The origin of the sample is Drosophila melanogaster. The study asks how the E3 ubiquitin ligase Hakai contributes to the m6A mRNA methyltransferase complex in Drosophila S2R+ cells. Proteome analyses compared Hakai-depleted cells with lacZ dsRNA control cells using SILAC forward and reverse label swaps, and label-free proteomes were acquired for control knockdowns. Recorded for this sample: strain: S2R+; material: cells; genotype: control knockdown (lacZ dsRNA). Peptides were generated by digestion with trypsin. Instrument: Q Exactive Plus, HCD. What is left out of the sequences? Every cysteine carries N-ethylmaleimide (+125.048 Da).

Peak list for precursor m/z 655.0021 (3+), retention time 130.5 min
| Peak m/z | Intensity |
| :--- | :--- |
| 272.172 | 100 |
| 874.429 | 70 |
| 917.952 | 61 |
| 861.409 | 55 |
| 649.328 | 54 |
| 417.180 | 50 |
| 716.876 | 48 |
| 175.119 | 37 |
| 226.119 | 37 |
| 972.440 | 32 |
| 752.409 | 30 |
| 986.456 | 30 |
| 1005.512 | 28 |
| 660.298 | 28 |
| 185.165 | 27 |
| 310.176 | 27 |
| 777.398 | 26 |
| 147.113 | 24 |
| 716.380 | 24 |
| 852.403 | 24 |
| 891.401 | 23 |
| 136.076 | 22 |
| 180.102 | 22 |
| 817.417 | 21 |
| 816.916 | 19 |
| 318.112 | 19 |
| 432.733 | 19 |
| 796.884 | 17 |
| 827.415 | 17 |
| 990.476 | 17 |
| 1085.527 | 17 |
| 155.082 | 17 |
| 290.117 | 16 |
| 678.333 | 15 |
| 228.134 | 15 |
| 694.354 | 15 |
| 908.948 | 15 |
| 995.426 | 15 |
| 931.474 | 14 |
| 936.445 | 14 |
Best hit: KLEDLQHIFERDEYK
Conf.: firm, 99%
Modifications: none
Explained intensity: 31%
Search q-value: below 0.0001
Protein match: RNA helicase aquarius (salsa, Q7KSN8)
Residues: 1169-1183
Species: Drosophila melanogaster
Measured neutral mass: 1961.984 Da
Stretches of unproven order: D4-H7, F9-E13
Peaks accounted for:
136.076: imm. Y
147.113: y1
310.176: y2
432.733: b7++
649.328: precursor-NH3+++
796.884: y12++
827.415: b13++
852.403: y13-H2O++
861.409: y13++
908.948: b14++
917.952: y14++
986.456: y7